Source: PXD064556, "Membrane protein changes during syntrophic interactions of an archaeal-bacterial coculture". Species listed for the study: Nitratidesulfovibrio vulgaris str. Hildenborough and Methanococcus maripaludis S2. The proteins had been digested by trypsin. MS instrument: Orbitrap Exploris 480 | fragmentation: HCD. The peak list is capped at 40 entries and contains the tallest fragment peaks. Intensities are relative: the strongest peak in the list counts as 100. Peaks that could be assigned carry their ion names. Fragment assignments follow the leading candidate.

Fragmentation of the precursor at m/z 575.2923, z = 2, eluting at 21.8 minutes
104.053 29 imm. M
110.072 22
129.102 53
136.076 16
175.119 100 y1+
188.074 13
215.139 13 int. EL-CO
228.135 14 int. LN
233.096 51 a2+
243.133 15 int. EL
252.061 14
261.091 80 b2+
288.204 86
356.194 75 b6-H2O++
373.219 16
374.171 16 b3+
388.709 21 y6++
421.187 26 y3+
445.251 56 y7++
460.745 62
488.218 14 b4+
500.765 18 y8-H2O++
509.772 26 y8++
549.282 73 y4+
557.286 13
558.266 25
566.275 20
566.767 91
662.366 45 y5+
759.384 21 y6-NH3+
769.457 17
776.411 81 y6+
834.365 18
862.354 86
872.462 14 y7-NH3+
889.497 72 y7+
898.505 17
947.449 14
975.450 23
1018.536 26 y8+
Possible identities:
1. MELNIKMDR (0.99)
Chemical formula: C47H84N14O15S2; Calculated mass: 1148.5682 Da; Error: +1.6 ppm; Source protein: Glutamate-1-semialdehyde 2,1-aminomutase (hemL, Q6M0P5); Location: 1-9; Organism: Methanococcus maripaludis; Neutral mass: 1148.570 Da; Order not shown by the fragments: M7-D8